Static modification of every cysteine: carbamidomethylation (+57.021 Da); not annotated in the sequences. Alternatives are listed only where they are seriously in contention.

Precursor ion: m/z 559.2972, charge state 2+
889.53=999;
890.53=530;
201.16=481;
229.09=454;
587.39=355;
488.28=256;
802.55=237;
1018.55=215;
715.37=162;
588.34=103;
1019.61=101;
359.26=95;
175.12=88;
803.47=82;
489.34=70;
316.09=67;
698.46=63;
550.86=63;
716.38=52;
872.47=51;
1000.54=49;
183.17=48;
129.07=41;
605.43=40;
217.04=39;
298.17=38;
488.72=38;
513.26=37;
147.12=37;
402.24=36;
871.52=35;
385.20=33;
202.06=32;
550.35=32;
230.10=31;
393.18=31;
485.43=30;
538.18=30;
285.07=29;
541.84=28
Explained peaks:
| m/z | ion |
|---|---|
| 175.12 | y1 |
| 359.26 | y3 |
| 488.28 | y4 |
| 587.39 | y5 |
| 715.37 | y6 |
| 802.55 | y7 |
| 889.53 | y8 |
| 1018.55 | y9 |
| 229.09 | b2 |
| 316.09 | b3 |
| 698.46 | y6-NH3 |
| 871.52 | y8-H2O |
| 872.47 | y8-NH3 |
| 1000.54 | y9-H2O |
| 298.17 | b3-H2O |
| 385.20 | b4-H2O |
| 513.26 | b5-H2O |
| 201.16 | a2 |
| 550.35 | p-H2O++ |
| 588.34 | y5 M+1 |
| 716.38 | y6 M+1 |
| 803.47 | y7 M+1 |
| 890.53 | y8 M+1 |
| 1019.61 | y9 M+1 |
Candidates:
* VESSQVEALR [99%]
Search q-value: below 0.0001 | Protein match: Transcriptional regulator, AsnC family (Nmar_1524, A9A4W6) | Protein positions: 44-53 | Observed mass: 1116.580 Da | Stretches of unproven order: A8-L9

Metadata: The sample analysed here came from Nitrosopumilus maritimus SCM1. Conditions of this sample: strain: SCM1; material: whole cells; medium: trace metal clean medium with 1 mM ammonia. Digested with trypsin. Mass spectrometer used: Orbitrap Fusion. The fragment scans are low resolution (about ±0.5 m/z).